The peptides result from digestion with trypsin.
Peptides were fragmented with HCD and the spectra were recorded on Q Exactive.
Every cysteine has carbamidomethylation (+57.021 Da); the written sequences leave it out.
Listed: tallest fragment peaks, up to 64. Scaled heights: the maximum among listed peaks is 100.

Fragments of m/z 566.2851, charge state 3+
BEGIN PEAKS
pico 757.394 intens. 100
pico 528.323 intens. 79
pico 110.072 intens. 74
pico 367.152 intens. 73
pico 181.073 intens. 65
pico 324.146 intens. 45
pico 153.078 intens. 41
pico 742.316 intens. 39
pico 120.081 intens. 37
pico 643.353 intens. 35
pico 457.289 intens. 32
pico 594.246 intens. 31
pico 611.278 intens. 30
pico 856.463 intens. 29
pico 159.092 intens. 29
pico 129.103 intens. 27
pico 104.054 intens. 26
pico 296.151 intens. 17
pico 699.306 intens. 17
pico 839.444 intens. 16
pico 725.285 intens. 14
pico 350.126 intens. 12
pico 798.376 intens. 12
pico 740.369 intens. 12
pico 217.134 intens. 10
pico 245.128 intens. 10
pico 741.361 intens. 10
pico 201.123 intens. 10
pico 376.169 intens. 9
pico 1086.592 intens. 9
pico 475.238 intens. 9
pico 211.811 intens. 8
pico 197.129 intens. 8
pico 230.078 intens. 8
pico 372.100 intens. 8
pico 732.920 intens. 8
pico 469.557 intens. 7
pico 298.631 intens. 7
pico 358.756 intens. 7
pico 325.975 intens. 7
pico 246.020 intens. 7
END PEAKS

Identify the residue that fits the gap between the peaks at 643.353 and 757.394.
For a gap of 114.041, the match is asparagine (N), with residue mass 114.043.

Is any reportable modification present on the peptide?
Yes, the peptide is modified: carbamylation on the N-terminus.

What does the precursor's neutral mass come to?
With 1.00728 as the proton mass, (m/z − 1.00728) × 3 = 1695.833 Da.

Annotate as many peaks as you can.
457.29 is y4, 528.32 is y5, 643.35 is y6, 757.39 is y7, 856.46 is y8, 1086.59 is y10, 181.07 is b1, 367.15 is b2, 611.28 is b4, 742.32 is b5, 129.10 is y1-18, 740.37 is y7-17, 839.44 is y8-17, 153.08 is a1, 217.13 is int. PF-28, 230.08 is int. ND, 245.13 is int. PF, 376.17 is int. PFM, 475.24 is int. PFMV, 104.05 is immonium M, 110.07 is immonium H, 120.08 is immonium F, 159.09 is immonium W

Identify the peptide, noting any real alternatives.
(+43.01)-HWPFMVVNDAGRPK
P(correct): 85%
Next best: something else (confidence 15%)